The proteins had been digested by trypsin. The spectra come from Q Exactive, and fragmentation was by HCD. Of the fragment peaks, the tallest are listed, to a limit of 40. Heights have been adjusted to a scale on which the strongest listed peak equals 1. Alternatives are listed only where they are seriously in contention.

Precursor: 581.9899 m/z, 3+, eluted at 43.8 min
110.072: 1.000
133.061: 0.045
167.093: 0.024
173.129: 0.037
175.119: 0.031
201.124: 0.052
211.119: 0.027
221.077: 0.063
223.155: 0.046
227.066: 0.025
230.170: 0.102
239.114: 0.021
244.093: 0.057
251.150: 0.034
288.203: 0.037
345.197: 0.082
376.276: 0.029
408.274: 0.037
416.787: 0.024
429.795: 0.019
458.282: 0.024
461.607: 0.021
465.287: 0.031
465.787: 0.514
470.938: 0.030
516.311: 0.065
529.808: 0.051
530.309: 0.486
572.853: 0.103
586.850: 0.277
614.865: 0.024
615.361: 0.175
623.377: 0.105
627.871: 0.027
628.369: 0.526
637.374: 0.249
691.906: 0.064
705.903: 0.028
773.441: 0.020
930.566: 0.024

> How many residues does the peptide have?
The peptide is 11 residues long.

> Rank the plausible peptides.
(tmt)-DIK(tmt)DEITHISD 0.99

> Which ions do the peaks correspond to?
[(110.072, "immonium H"), (173.129, "internal IS-CO"), (201.124, "internal IS"), (211.119, "internal TH-CO"), (221.077, "y2"), (223.155, "internal HI-CO"), (230.170, "tag ion"), (239.114, "internal TH"), (251.150, "internal HI"), (345.197, "b1"), (408.274, "b3(2+)"), (458.282, "b2"), (465.787, "b4(2+)"), (530.309, "b5(2+)"), (586.850, "b6(2+)"), (628.369, "b7-H2O(2+)"), (637.374, "b7(2+)"), (705.903, "b8(2+)"), (930.566, "b4")]

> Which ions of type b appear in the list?
b1, b2, b3, b4, b5, b6, b7 and b8.